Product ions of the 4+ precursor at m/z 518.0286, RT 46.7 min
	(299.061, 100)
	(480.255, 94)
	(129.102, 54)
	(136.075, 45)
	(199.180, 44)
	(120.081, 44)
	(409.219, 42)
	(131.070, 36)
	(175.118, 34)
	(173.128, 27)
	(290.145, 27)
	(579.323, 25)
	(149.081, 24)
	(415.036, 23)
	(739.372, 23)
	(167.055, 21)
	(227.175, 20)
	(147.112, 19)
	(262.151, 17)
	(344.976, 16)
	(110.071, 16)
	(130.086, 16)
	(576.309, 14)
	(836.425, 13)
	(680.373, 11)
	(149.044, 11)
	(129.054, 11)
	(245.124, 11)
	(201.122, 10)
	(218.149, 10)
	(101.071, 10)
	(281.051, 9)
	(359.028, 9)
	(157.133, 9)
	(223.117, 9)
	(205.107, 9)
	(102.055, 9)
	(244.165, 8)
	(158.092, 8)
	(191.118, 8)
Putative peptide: LLYTLHGHQGPATTVAFSR (0.90)
Mods: none | Error: -0.1 ppm | Intensity explained: 48% | Bonds covered: 7 of 18 | Neutral mass: 2068.085 Da
Peaks accounted for: 101.071 (Q immonium), 110.071 (H immonium), 120.081 (F immonium), 136.075 (Y immonium), 158.092 (y1-NH3), 173.128 (int. TV-CO), 175.118 (y1), 199.180 (a2), 201.122 (int. TV), 227.175 (b2), 245.124 (y2-NH3), 262.151 (y2), 409.219 (y3), 480.255 (y4), 579.323 (y5), 680.373 (y6)

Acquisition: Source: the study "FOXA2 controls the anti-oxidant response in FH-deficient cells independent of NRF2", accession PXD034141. The sample is from Mus musculus. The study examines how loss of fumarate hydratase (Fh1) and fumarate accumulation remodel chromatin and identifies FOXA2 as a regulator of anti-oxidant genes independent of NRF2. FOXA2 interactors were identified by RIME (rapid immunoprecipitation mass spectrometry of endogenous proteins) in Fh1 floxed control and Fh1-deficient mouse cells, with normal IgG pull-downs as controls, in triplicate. Proteolytic enzyme: trypsin. Fragmentation by HCD; spectra measured on Q Exactive HF.